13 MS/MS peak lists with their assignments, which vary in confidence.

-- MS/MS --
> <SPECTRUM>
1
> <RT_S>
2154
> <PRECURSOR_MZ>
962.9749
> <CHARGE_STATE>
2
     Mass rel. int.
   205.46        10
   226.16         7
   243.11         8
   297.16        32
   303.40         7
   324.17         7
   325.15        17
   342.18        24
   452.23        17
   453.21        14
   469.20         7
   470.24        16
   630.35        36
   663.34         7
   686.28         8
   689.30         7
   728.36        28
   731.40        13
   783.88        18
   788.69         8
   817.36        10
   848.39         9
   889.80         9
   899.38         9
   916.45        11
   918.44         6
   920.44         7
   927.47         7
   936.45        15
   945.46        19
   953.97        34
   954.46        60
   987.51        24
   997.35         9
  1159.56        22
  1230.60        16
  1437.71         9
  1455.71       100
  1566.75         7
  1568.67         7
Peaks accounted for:
| m/z | ion |
|---|---|
| 630.35 | y(5) |
| 731.40 | y(6) |
| 987.51 | y(9) |
| 1159.56 | y(11) |
| 1230.60 | y(12) |
| 1455.71 | y(14) |
| 728.36 | y(14)++ |
| 243.11 | b(3) |
| 342.18 | b(4) |
| 470.24 | b(5) |
| 1437.71 | y(14)-H2O |
| 1566.75 | y(15)-NH3 |
| 783.88 | y(15)-NH3++ |
| 324.17 | b(4)-H2O |
| 325.15 | b(4)-NH3 |
| 452.23 | b(5)-H2O |
| 453.21 | b(5)-NH3 |
| 953.97 | p-H2O++ |
| 954.46 | p-NH3++ |
| 226.16 | internal-PK |
| 297.16 | internal-PQA |
| 469.20 | internal-PQAGD |
First choice: QGGVQPQAGDGAQTPKEEK
Estimated confidence: 90%
Molecular formula: C79H129N25O31
Protein match: E3 ubiquitin-protein ligase TRIM56 (TRIM56, Q9BRZ2)
Protein's organism: Homo sapiens
Observed mass: 1923.935 Da

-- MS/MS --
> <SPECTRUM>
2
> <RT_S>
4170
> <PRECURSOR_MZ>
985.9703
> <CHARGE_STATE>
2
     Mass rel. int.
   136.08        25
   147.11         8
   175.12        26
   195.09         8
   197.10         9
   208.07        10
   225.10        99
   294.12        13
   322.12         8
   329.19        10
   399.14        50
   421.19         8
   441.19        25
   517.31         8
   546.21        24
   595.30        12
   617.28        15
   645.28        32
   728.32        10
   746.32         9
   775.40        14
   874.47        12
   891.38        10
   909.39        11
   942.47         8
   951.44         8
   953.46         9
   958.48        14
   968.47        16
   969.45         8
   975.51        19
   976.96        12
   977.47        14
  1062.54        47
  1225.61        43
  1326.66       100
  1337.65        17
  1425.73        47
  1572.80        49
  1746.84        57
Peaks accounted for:
| m/z | ion |
|---|---|
| 175.12 | y(1) |
| 517.31 | y(5) |
| 775.40 | y(7) |
| 874.47 | y(8) |
| 975.51 | y(9) |
| 1062.54 | y(10) |
| 1225.61 | y(11) |
| 1326.66 | y(12) |
| 1425.73 | y(13) |
| 1572.80 | y(14) |
| 1746.84 | y(15) |
| 942.47 | y(16)++ |
| 225.10 | b(2) |
| 399.14 | b(3) |
| 546.21 | b(4) |
| 645.28 | b(5) |
| 746.32 | b(6) |
| 909.39 | b(7) |
| 329.19 | y(3)-H2O |
| 958.48 | y(9)-NH3 |
| 728.32 | b(6)-H2O |
| 891.38 | b(7)-H2O |
| 197.10 | a(2) |
| 976.96 | p-H2O++ |
| 322.12 | internal-C[Propionamide]F |
| 136.08 | Y immonium |
First choice: SHC[Propionamide]FVTYSTVEEAVATR
Estimated confidence: 99%
Molecular formula: C85H131N23O29S
Protein match: Apoptotic chromatin condensation inducer in the nucleus (ACIN1, Q9UKV3)
Protein's organism: Homo sapiens
Observed mass: 1969.926 Da

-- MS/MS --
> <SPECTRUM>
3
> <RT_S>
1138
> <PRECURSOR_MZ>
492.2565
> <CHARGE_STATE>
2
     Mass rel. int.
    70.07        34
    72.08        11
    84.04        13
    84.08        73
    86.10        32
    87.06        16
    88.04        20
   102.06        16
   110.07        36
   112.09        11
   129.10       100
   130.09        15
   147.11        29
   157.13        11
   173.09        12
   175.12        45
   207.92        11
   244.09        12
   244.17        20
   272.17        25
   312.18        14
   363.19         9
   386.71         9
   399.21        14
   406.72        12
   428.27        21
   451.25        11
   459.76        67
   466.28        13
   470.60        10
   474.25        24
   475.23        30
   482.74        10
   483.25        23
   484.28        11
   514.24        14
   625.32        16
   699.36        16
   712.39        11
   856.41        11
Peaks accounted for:
| m/z | ion |
|---|---|
| 175.12 | y(1) |
| 625.32 | y(5) |
| 483.25 | p-H2O++ |
| 84.04 | Q-NH3 immonium |
| 86.10 | L/I immonium |
| 110.07 | H immonium |
| 112.09 | R-NH3 immonium |
First choice: SSAIHQQGR
Estimated confidence: 60%
Observed mass: 982.498 Da

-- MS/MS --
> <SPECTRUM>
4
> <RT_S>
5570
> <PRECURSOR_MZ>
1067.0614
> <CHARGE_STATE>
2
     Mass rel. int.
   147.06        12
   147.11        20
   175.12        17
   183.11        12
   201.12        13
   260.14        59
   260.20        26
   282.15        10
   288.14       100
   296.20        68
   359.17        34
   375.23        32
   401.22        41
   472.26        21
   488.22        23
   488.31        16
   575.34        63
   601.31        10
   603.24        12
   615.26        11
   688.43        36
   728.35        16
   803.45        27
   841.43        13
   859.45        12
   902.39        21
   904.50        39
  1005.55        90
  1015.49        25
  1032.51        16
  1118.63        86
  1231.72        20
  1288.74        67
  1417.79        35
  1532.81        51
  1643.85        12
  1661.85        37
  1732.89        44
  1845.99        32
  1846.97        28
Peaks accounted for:
| m/z | ion |
|---|---|
| 147.11 | y(1) |
| 260.20 | y(2) |
| 375.23 | y(3) |
| 488.31 | y(4) |
| 575.34 | y(5) |
| 688.43 | y(6) |
| 803.45 | y(7) |
| 904.50 | y(8) |
| 1005.55 | y(9) |
| 1118.63 | y(10) |
| 1231.72 | y(11) |
| 1288.74 | y(12) |
| 1417.79 | y(13) |
| 1532.81 | y(14) |
| 1661.85 | y(15) |
| 1732.89 | y(16) |
| 1845.99 | y(17) |
| 288.14 | b(2) |
| 401.22 | b(3) |
| 472.26 | b(4) |
| 601.31 | b(5) |
| 902.39 | b(8) |
| 1015.49 | b(9) |
| 1643.85 | y(15)-H2O |
| 260.14 | a(2) |
| 183.11 | internal-IS-H2O |
| 201.12 | internal-IS |
| 359.17 | internal-C[Propionamide]LA |
| 488.22 | internal-C[Propionamide]LAE |
First choice: IC[Propionamide]LAEDEGLLTTDISIDLK
Estimated confidence: 99%
Molecular formula: C92H157N21O34S
Protein match: Transcription elongation factor SPT6 (SUPT6H, Q7KZ85)
Protein's organism: Homo sapiens
Observed mass: 2132.108 Da

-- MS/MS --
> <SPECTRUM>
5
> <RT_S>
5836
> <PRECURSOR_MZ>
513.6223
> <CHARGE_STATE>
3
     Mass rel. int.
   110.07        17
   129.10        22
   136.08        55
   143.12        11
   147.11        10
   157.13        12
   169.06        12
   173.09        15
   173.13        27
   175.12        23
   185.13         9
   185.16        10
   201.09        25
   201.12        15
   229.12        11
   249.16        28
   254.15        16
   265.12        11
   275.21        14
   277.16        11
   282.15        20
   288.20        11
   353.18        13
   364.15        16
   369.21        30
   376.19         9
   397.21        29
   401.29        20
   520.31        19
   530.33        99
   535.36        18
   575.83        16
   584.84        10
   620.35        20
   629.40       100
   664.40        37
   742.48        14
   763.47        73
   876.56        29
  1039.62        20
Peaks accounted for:
| m/z | ion |
|---|---|
| 147.11 | y(1) |
| 275.21 | y(2) |
| 535.36 | y(4) |
| 664.40 | y(5) |
| 763.47 | y(6) |
| 876.56 | y(7) |
| 1039.62 | y(8) |
| 520.31 | y(8)++ |
| 584.84 | y(9)++ |
| 620.35 | y(10)++ |
| 129.10 | y(1)-H2O |
| 575.83 | y(9)-H2O++ |
| 169.06 | b(2)-H2O |
| 282.15 | b(3)-H2O |
| 353.18 | b(4)-H2O |
| 364.15 | internal-AEY |
| 376.19 | internal-VEF |
| 136.08 | Y immonium |
First choice: EGLAEYIVEFLKK
Estimated confidence: 99%
Molecular formula: C73H115N15O21
Protein match: DNA mismatch repair protein Mlh1 (MLH1, P40692)
Protein's organism: Homo sapiens
Observed mass: 1537.845 Da

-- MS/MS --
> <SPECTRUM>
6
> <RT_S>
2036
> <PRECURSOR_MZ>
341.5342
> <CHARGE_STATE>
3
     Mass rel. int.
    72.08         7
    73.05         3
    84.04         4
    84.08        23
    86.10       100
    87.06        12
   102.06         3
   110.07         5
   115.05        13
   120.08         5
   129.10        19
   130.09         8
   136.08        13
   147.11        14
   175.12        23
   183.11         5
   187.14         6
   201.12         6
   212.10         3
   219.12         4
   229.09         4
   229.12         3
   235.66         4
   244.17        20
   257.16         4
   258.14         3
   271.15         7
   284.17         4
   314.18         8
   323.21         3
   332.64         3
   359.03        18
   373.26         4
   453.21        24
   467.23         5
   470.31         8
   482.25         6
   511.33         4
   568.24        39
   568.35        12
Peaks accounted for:
| m/z | ion |
|---|---|
| 175.12 | y(1) |
| 373.26 | y(3) |
| 470.31 | y(4) |
| 235.66 | y(4)++ |
| 271.15 | b(2) |
| 482.25 | b(4) |
| 257.16 | y(2)-NH3 |
| 72.08 | V immonium |
| 87.06 | N immonium |
First choice: RNPNAPVVR
Estimated confidence: 90%
Molecular formula: C43H75N17O12
Protein match: Pleckstrin homology domain-containing family A member 5 (PLEKHA5, Q9HAU0)
Protein's organism: Homo sapiens
Observed mass: 1021.581 Da

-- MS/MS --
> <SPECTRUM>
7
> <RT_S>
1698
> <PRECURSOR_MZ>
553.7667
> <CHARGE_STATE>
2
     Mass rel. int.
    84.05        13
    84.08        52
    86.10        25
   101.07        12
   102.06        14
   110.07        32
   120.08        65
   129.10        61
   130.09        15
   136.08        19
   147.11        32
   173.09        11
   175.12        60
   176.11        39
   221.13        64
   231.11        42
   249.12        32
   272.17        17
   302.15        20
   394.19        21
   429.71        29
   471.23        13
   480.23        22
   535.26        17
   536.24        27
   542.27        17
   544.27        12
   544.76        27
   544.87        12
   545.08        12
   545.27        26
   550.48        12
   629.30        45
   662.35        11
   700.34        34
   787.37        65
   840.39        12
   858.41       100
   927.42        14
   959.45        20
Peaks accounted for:
| m/z | ion |
|---|---|
| 175.12 | y(1) |
| 542.27 | y(4) |
| 629.30 | y(5) |
| 700.34 | y(6) |
| 787.37 | y(7) |
| 394.19 | y(7)++ |
| 858.41 | y(8) |
| 429.71 | y(8)++ |
| 959.45 | y(9) |
| 480.23 | y(9)++ |
| 249.12 | b(2) |
| 840.39 | y(8)-H2O |
| 231.11 | b(2)-H2O |
| 302.15 | b(3)-H2O |
| 221.13 | a(2) |
| 544.76 | p-H2O++ |
| 173.09 | internal-TA |
| 84.05 | E-H2O immonium |
| 102.06 | E immonium |
| 110.07 | H immonium |
| 120.08 | F immonium |
First choice: FTASASHTER
Estimated confidence: 99%
Molecular formula: C46H71N15O17
Protein match: E3 SUMO-protein ligase ZNF451 (ZNF451, Q9Y4E5)
Protein's organism: Homo sapiens
Observed mass: 1105.519 Da

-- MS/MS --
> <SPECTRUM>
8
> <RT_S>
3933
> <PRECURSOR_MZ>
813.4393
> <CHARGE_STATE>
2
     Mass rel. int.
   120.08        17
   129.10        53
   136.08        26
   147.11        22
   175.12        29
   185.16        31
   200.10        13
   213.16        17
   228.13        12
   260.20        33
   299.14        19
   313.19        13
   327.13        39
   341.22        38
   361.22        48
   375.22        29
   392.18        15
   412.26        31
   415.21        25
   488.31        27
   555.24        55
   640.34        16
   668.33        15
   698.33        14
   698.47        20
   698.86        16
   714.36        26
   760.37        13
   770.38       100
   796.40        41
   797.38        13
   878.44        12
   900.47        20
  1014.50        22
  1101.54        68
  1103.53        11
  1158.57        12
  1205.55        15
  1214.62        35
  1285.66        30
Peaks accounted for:
| m/z | ion |
|---|---|
| 147.11 | y(1) |
| 415.21 | y(3) |
| 714.36 | y(6) |
| 900.47 | y(8) |
| 1014.50 | y(9) |
| 1101.54 | y(10) |
| 1214.62 | y(11) |
| 1285.66 | y(12) |
| 213.16 | b(2) |
| 341.22 | b(3) |
| 412.26 | b(4) |
| 129.10 | y(1)-H2O |
| 796.40 | y(7)-NH3 |
| 185.16 | a(2) |
| 313.19 | internal-QAL |
First choice: IVQALSNSVGEIHMK
Estimated confidence: 99%
Molecular formula: C70H120N20O22S
Protein match: Amyloid-beta A4 precursor protein-binding family A member 2 (APBA2, Q99767)
Protein's organism: Homo sapiens
Observed mass: 1624.864 Da

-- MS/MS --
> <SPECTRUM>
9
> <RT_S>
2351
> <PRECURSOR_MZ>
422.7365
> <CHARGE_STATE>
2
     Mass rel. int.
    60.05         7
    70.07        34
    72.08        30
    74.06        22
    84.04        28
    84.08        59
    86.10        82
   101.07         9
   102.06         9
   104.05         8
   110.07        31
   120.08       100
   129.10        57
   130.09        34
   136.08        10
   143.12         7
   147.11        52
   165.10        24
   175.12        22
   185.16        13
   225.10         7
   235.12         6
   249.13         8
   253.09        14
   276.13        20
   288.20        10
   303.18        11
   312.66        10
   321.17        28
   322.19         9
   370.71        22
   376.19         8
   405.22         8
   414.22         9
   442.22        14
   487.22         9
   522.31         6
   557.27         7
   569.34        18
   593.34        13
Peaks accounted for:
| m/z | ion |
|---|---|
| 147.11 | y(1) |
| 569.34 | y(5) |
| 276.13 | b(2) |
| 129.10 | y(1)-H2O |
| 130.09 | y(1)-NH3 |
| 414.22 | p-NH3++ |
| 322.19 | internal-AHL |
| 74.06 | T immonium |
| 84.04 | Q-NH3 immonium |
| 84.08 | K-NH3 immonium |
| 86.10 | L/I immonium |
| 101.07 | Q immonium |
| 110.07 | H immonium |
| 120.08 | F immonium |
First choice: FQAHLTK
Estimated confidence: 80%
Observed mass: 843.458 Da

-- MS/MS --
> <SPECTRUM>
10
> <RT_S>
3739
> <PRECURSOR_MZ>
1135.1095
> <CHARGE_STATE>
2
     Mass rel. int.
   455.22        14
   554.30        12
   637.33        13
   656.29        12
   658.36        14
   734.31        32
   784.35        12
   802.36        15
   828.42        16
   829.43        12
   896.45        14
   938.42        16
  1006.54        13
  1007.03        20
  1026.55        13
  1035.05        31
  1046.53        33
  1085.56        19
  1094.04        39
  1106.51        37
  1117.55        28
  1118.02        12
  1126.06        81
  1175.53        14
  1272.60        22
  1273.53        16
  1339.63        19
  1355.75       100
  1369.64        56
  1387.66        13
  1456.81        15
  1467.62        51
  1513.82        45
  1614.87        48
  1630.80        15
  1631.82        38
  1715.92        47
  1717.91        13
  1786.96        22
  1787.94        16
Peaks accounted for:
| m/z | ion |
|---|---|
| 658.36 | y(7) |
| 1046.53 | y(10) |
| 1355.75 | y(13) |
| 1456.81 | y(14) |
| 1513.82 | y(15) |
| 1614.87 | y(16) |
| 1715.92 | y(17) |
| 1786.96 | y(18) |
| 1006.54 | y(20)++ |
| 1035.05 | y(21)++ |
| 1085.56 | y(22)++ |
| 554.30 | b(6) |
| 1026.55 | y(21)-NH3++ |
| 637.33 | b(7)-H2O |
| 896.45 | b(10)-H2O |
| 1007.03 | y(20)++ iso1 |
First choice: VTGPQATTGTPLVTMRPASQAGK
Estimated confidence: 99%
Molecular formula: C96H165N29O32S
Protein match: Host cell factor 1 (HCFC1, P51610)
Protein's organism: Homo sapiens
Observed mass: 2268.204 Da

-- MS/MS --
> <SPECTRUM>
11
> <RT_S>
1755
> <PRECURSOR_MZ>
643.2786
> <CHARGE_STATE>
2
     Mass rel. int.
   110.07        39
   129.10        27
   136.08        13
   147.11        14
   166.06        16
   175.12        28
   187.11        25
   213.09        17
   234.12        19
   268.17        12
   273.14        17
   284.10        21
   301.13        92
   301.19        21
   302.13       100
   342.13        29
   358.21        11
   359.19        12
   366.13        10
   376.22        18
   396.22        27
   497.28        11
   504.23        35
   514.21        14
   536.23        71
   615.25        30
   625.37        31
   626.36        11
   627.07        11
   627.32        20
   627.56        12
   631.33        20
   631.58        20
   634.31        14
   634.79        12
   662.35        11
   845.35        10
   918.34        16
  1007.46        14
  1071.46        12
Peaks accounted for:
| m/z | ion |
|---|---|
| 175.12 | y(1) |
| 845.35 | y(6) |
| 1071.46 | y(8) |
| 536.23 | y(8)++ |
| 1007.46 | y(8)-CH4SO |
| 504.23 | y(8)-CH4SO++ |
| 187.11 | a(2) |
| 110.07 | H immonium |
First choice: DVPEEQEHM[Oxidation]R
Estimated confidence: 90%
Molecular formula: C51H80N16O21S
Protein match: 1-acyl-sn-glycerol-3-phosphate acyltransferase epsilon (AGPAT5, Q9NUQ2)
Protein's organism: Homo sapiens
Observed mass: 1284.543 Da

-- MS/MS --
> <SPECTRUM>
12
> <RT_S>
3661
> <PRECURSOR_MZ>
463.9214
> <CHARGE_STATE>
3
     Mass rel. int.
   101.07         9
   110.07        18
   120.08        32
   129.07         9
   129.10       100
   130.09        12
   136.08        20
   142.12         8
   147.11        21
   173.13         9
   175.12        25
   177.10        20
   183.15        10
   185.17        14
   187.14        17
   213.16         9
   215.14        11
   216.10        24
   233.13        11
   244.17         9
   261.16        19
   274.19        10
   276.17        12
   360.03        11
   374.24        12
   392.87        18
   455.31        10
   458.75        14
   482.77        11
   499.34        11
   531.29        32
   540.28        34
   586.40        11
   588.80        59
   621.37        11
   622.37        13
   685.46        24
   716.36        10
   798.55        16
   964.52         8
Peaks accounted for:
| m/z | ion |
|---|---|
| 175.12 | y(1) |
| 274.19 | y(2) |
| 964.52 | y(8) |
| 482.77 | y(8)++ |
| 531.29 | y(9)++ |
| 216.10 | b(2) |
| 110.07 | H immonium |
First choice: TNLPPDHLVEVR
Estimated confidence: 90%
Molecular formula: C61H100N18O19
Protein match: Oxysterol-binding protein-related protein 11 (OSBPL11, Q9BXB4)
Protein's organism: Homo sapiens
Observed mass: 1388.742 Da

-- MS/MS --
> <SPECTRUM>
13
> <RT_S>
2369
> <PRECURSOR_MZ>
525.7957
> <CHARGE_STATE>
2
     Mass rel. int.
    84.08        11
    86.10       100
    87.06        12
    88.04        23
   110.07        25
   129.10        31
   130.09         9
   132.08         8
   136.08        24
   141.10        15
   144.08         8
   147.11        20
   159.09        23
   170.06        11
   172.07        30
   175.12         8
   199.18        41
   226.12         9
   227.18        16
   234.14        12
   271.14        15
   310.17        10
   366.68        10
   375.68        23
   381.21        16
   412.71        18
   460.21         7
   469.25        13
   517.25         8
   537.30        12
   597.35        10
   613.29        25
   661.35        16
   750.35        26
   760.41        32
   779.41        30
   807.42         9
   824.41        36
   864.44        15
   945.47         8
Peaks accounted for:
| m/z | ion |
|---|---|
| 147.11 | y(1) |
| 661.35 | y(5) |
| 824.41 | y(6) |
| 412.71 | y(6)++ |
| 469.25 | y(7)++ |
| 227.18 | b(2) |
| 807.42 | b(6) |
| 129.10 | y(1)-H2O |
| 130.09 | y(1)-NH3 |
| 597.35 | y(5)-CH4SO |
| 760.41 | y(6)-CH4SO |
| 199.18 | a(2) |
| 84.08 | K-NH3 immonium |
| 86.10 | L/I immonium |
| 87.06 | N immonium |
| 136.08 | Y immonium |
First choice: ILYNM[Oxidation]RPK
Estimated confidence: 99%
Molecular formula: C47H79N13O12S
Protein match: Inositol 1,4,5-trisphosphate-gated calcium channel ITPR1 (ITPR1, Q14643)
Protein's organism: Homo sapiens
Observed mass: 1049.577 Da

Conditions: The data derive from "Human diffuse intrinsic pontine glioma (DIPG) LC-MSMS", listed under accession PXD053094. Species of origin: Homo sapiens. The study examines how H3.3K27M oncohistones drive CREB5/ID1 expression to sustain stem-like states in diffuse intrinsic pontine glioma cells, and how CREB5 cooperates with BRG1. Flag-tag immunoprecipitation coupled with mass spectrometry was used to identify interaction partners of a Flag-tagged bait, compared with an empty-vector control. Cleavage enzyme: trypsin. Fragmentation by HCD; spectra measured on Q Exactive HF.